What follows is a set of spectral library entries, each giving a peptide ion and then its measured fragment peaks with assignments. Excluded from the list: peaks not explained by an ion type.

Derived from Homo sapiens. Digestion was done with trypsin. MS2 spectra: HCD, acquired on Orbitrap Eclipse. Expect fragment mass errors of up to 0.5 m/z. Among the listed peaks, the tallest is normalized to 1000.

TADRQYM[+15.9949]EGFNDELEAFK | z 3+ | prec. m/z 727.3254
(173.1 339) [b2]
(294.2 292) [y2]
(365.3 386) [y3]
(441.7 384) [b7²⁺]
(444.1 549) [b4]
(494.2 464) [y4]
(554.2 496) [b5-H2O]
(572.2 495) [b5]
(608.3 507) [b10²⁺]
(735.3 960) [b6]
(851.4 626) [y7]
(882.4 317) [b7]
(965.4 1000) [y8]
(966.5 492) [y8 13C]
(1004.4 639) [y16²⁺]
(1068.4 395) [b9]
(1112.5 528) [y9]
(1113.5 382) [y9 13C]
(1169.5 492) [y10]
(1170.5 325) [y10 13C]
Est. probability: 0.99